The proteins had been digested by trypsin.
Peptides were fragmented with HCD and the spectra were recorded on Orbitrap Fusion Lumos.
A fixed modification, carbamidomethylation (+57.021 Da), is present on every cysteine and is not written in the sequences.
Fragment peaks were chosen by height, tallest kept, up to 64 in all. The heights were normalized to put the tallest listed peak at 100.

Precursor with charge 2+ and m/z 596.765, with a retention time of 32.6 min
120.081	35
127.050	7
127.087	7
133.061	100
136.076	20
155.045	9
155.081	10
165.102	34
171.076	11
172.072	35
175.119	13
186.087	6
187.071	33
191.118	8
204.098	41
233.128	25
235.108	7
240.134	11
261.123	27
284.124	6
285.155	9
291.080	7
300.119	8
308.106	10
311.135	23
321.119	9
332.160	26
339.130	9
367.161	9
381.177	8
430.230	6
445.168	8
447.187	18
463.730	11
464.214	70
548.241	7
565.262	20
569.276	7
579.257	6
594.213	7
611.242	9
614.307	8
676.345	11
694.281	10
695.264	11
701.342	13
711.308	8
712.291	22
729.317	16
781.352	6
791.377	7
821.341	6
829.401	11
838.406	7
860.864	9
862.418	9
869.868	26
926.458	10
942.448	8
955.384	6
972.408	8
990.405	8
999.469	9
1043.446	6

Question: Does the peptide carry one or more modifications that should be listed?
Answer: No, none.

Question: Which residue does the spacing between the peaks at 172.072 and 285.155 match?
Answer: Gap of 113.083 observed, consistent with residue mass 113.084 for leucine or isoleucine (L/I).

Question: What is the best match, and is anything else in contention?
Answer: GNIDNNTPYAN (almost certain)

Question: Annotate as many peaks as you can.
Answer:
y1: 133.061
immonium Y: 136.076
b2-NH3: 155.045
b2: 172.072
y2-H2O: 186.087
y2-NH3: 187.071
y2: 204.098
PY-CO internal: 233.128
YA internal: 235.108
PY internal: 261.123
b3: 285.155
PYA internal: 332.160
y3: 367.161
DNNT internal: 445.168
y4-NH3: 447.187
y4: 464.214
y5-NH3: 548.241
y5: 565.262
b6-NH3: 611.242
b7-H2O: 711.308
b7-NH3: 712.291
b7: 729.317
b9-NH3: 972.408
b10-NH3: 1043.446

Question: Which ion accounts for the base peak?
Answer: The peak at m/z 133.061 is the ion y1, which here means the last residue (N), charge 1+.

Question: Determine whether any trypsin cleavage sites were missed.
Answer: None.

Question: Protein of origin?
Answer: EGF-like repeat and discoidin I-like domain-containing protein 3 (EDIL3, O43854), residues 273 to 283.

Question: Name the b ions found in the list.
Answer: b2, b3 and b7.